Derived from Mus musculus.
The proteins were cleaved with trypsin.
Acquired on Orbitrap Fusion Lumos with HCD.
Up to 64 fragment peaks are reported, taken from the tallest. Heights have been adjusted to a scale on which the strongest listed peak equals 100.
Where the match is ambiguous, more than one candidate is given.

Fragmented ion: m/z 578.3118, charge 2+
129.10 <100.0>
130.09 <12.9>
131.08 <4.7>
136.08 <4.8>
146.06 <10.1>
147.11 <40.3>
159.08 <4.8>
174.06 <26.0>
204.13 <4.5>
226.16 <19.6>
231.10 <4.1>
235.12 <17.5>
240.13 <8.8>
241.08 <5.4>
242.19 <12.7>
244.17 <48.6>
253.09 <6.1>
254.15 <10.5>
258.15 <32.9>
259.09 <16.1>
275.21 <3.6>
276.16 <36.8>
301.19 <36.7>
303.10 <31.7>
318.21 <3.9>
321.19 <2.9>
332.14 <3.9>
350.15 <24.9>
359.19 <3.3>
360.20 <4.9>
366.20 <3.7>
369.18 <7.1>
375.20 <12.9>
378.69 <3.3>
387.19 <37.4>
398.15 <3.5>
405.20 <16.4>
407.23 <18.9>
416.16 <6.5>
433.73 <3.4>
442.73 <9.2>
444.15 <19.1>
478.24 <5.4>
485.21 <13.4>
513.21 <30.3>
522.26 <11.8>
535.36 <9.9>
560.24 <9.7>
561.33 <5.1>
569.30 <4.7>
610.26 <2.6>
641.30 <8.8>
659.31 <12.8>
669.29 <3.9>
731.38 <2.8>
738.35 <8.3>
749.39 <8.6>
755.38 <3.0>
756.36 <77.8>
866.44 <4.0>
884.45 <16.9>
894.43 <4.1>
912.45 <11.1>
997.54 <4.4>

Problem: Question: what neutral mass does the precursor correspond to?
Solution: From (m/z − 1.00728) × 2 we get 1154.609 Da.

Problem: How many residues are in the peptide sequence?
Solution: Number of residues: 10.

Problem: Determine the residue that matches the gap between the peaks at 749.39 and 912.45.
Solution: The match is tyrosine (Y): gap 163.06, residue mass 163.06.

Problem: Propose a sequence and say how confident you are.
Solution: GTLKPHDYPK
Match confidence: 99%

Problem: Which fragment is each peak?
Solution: y1-H2O at 129.10 | y1-NH3 at 130.09 | a2 at 131.08 | imm(Y) at 136.08 | y1 at 147.11 | b2 at 159.08 | y2-H2O at 226.16 | y2 at 244.17 | b3-H2O at 254.15 | PHD internal at 350.15 | b7-H2O++ at 366.20 | b7++ at 375.20 | y6++ at 378.69 | y3 at 407.23 | HDY internal at 416.16 | y7-H2O++ at 433.73 | y7++ at 442.73 | KPHD internal at 478.24 | PHDY internal at 513.21 | y4 at 522.26 | parent-H2O++ at 569.30 | PHDYP internal at 610.26 | y5-H2O at 641.30 | y5 at 659.31 | b7-H2O at 731.38 | y6-H2O at 738.35 | b7 at 749.39 | y6 at 756.36 | y7-H2O at 866.44 | y7 at 884.45 | b8-H2O at 894.43 | b8 at 912.45 | y8 at 997.54

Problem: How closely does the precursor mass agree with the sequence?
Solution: The mass error is +0.6 ppm, as the calculated m/z is 578.3115.

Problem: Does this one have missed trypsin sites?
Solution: There are none.

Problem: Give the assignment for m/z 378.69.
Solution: The signal at m/z 378.69 is annotated y6++: the last 6 residues (PHDYPK), charge 2+.

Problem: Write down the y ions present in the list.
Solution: y1, y2, y3, y4, y5, y6, y7 and y8.